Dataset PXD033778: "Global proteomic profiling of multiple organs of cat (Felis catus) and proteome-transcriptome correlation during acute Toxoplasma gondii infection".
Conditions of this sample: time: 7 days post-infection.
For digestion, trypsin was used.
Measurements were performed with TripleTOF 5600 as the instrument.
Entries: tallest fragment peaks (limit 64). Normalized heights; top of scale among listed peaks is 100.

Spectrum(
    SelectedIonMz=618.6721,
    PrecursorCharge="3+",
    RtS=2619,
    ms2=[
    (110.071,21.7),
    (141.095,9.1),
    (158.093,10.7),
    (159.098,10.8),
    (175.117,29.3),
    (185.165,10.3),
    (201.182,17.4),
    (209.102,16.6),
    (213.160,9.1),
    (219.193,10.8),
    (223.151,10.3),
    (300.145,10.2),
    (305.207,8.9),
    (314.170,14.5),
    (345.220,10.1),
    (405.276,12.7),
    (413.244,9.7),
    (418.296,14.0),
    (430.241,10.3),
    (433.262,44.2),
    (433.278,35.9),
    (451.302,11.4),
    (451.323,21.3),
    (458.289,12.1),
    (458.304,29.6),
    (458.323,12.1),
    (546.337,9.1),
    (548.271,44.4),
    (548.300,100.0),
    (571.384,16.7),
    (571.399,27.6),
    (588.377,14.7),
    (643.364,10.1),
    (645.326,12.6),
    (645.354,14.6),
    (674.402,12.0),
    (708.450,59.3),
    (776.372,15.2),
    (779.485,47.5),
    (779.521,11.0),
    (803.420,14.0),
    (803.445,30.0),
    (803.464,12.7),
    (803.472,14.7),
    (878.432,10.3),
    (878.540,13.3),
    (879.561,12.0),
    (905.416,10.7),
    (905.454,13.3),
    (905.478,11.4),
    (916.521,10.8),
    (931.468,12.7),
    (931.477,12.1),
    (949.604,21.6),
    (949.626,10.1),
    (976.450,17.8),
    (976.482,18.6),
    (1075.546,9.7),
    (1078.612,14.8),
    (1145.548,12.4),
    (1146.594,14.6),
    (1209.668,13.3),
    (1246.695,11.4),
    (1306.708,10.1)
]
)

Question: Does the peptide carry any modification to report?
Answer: Yes, namely an iTRAQ 8-plex tag on the N-terminus.

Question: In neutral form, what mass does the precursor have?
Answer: Mass (neutral) 1852.994 Da, computed as (m/z − 1.00728) × 3.

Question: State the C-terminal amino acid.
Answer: Arginine (R)

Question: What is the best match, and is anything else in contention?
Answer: [iTRAQ8plex]-QDPMEAVAHILGIR
Confidence in the match: confident, 99%

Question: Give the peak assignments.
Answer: y1 = 175.117 | y3 = 345.220 | y4 = 458.304 | y5 = 571.399 | y6 = 708.450 | y7 = 779.485 | y8 = 878.540 | y9 = 949.604 | y11 = 1209.668 | y12 = 1306.708 | b1 = 433.278 | b2 = 548.300 | b3 = 645.354 | b5 = 905.416 | b6 = 976.482 | b7 = 1075.546 | b8 = 1146.594 | y1-NH3 = 158.093 | a1 = 405.276 | internal AH = 209.102 | immonium H = 110.071

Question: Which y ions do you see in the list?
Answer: y1, y3, y4, y5, y6, y7, y8, y9, y11 and y12.

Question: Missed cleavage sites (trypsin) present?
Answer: Zero missed sites.